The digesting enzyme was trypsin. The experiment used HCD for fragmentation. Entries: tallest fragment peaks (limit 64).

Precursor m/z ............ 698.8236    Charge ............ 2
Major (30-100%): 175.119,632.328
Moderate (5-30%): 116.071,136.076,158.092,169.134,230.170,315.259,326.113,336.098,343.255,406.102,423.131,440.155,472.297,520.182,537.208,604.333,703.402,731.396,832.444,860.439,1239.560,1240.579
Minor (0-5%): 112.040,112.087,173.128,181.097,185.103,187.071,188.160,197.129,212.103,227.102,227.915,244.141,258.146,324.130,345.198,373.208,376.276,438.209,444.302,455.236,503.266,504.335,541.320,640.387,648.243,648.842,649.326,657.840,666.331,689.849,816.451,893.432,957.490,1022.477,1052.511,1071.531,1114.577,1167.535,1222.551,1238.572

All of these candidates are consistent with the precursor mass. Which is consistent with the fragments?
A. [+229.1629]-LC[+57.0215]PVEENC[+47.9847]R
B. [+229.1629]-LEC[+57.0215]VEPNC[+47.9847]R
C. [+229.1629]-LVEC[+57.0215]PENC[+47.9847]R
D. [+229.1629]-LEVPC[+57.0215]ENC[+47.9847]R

Choice B, [+229.1629]-LEC[+57.0215]VEPNC[+47.9847]R.

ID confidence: 90%
Interpreted peaks: 175.12 = y1; 632.33 = b3; 860.44 = b5; 537.21 = y4; 230.17 = tag ion; 326.11 = y2; 731.40 = b4; 703.40 = a4; 472.30 = b2; 604.33 = a3; 832.44 = a5; 343.26 = b1; 520.18 = y4-NH3; 440.16 = y3; 315.26 = a1; 158.09 = y1-NH3; 423.13 = y3-NH3; 1071.53 = b7; 112.09 = R-NH3 immonium; 227.10 = int EP; 444.30 = a2; 648.24 = y5-H2O; 212.10 = int PN; 957.49 = b6